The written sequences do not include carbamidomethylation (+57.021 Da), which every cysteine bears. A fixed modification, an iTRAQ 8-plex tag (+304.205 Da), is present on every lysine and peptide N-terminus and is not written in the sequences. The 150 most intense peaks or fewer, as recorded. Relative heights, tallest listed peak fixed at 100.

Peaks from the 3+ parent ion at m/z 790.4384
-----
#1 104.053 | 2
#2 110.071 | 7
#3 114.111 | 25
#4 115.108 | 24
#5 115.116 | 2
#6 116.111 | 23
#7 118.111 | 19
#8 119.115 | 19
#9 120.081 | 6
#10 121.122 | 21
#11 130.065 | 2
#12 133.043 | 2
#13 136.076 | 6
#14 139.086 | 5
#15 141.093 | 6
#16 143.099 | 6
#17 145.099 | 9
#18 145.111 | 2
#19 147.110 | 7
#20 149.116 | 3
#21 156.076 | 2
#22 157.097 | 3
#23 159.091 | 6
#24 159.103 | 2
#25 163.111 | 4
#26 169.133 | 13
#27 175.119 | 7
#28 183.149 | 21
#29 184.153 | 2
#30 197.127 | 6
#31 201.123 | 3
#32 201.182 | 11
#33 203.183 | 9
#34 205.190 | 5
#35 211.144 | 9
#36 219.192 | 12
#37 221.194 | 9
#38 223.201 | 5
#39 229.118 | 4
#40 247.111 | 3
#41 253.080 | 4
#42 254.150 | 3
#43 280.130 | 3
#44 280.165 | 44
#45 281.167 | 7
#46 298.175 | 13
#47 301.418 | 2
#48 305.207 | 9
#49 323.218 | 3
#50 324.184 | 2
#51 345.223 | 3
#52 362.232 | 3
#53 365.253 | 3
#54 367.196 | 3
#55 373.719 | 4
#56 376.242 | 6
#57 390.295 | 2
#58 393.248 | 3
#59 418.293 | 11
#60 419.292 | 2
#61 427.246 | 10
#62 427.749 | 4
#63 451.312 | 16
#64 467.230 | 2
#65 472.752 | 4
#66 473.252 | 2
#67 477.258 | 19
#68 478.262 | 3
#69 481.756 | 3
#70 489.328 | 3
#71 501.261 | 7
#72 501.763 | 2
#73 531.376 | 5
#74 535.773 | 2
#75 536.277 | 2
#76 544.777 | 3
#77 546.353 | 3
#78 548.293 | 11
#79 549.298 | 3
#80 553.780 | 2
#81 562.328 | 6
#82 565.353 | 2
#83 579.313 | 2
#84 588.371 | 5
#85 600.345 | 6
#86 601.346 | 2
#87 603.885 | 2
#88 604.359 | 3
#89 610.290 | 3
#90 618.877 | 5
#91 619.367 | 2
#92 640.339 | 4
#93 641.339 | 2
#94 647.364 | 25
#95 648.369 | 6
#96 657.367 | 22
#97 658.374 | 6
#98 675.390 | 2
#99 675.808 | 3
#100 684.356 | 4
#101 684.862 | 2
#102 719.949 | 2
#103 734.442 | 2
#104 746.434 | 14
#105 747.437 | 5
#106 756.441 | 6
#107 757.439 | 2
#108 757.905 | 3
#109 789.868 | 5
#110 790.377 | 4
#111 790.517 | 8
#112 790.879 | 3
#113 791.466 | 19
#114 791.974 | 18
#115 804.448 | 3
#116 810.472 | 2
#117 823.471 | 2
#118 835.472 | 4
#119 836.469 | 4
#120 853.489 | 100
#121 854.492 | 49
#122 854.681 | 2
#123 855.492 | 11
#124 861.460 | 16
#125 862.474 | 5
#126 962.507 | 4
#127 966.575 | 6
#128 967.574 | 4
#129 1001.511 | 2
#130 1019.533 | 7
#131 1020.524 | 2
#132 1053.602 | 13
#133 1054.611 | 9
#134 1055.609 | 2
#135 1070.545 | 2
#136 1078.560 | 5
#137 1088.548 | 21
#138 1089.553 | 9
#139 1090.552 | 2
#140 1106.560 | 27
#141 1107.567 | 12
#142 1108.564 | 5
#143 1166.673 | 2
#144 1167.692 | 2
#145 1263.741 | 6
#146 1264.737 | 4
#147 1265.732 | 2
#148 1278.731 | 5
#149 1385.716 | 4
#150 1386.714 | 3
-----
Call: GN[Deamidated]AVVDTGSPISIPVGPGTLGR - almost certain, 99%
Modified residues: deamidation on N2; Explained intensity: 67%; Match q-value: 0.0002; Precursor neutral mass: 2368.293 Da
Ions assigned:
114.111 reporter
115.108 reporter
115.116 reporter
116.111 reporter
118.111 reporter
119.115 reporter
121.122 reporter
157.097 int VG
169.133 int PV-28
175.119 y1
183.149 int PI-28
184.153 int PI-28 iso1
197.127 int PV
201.123 int IS
211.144 int PI
254.150 int PVG
280.165 int SPI-18
281.167 int SPI-18 iso1
298.175 int SPI
345.223 y3
362.232 b1
427.246 y9^2+
427.749 y9^2+ iso1
477.258 b2
478.262 b2 iso1
548.293 b3
549.298 b3 iso1
600.345 y6
601.346 y6 iso1
619.367 a4
640.339 y7-17
641.339 y7-17 iso1
647.364 b4
648.369 b4 iso1
657.367 y7
658.374 y7 iso1
746.434 b5
747.437 b5 iso1
756.441 y8
757.439 y8 iso1
835.472 y9-18
836.469 y9-18 iso1
853.489 y9
854.492 y9 iso1
855.492 y9 iso2
861.460 b6
962.507 b7
966.575 y10
967.574 y10 iso1
1001.511 b8-18
1019.533 b8
1053.602 y11
1054.611 y11 iso1
1055.609 y11 iso2
1078.560 a9
1088.548 b9-18
1089.553 b9-18 iso1
1090.552 b9-18 iso2
1106.560 b9
1107.567 b9 iso1
1108.564 b9 iso2
1166.673 y12
1263.741 y13
1264.737 y13 iso1
1265.732 y13 iso2
1385.716 b12-18
1386.714 b12-18 iso1

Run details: The sample was taken from Penaeus vannamei. Protease used: trypsin. Mass spectrometer used: Q Exactive HF.